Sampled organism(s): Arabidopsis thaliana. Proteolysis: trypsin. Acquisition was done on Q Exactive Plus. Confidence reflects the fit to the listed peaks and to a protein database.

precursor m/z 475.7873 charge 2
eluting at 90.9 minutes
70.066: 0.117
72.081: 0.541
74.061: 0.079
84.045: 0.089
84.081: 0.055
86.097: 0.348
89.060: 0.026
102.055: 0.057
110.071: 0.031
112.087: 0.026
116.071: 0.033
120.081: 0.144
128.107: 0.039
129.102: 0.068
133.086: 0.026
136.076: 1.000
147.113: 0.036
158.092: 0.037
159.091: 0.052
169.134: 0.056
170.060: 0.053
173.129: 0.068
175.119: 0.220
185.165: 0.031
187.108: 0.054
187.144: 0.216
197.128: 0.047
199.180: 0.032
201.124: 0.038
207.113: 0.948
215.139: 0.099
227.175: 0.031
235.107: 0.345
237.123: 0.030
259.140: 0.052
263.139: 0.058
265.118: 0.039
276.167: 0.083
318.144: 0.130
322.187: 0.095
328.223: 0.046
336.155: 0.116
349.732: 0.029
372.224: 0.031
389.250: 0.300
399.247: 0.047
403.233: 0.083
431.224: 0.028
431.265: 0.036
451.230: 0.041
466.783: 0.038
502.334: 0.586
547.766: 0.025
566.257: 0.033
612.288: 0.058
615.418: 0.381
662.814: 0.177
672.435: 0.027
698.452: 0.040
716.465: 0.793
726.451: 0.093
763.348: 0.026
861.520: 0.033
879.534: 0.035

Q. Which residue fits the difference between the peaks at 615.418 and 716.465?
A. The peaks are 101.047 apart, matching threonine (T) with residue mass 101.048.

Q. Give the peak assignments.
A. 74.06: imm T, 86.10: imm L/I, 112.09: imm R-17, 136.08: imm Y, 158.09: y1-17, 175.12: y1, 187.14: internal TL-28, 197.13: internal TL-18, 199.18: internal LL-28, 207.11: a2, 215.14: internal TL, 227.18: internal LL, 235.11: b2, 237.12: internal YT-28, 259.14: y2-17, 265.12: internal YT, 276.17: y2, 318.14: b3-18, 328.22: internal TLL, 336.16: b3, 349.73: y6-18^2, 372.22: y3-17, 389.25: y3, 431.22: b4-18, 431.27: y7-18^2, 466.78: precursor-18^2, 502.33: y4, 615.42: y5, 698.45: y6-18, 716.47: y6, 861.52: y7-18, 879.53: y7

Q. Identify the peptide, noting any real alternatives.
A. AYTLLLTR 99%

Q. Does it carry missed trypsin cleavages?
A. Missed sites: 0.

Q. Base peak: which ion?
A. The peak at m/z 136.076 is assigned to imm Y, which represents the immonium ion of tyrosine.

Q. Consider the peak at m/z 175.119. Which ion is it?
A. At m/z 175.119: y1, corresponding to the last residue (R), charge 1+.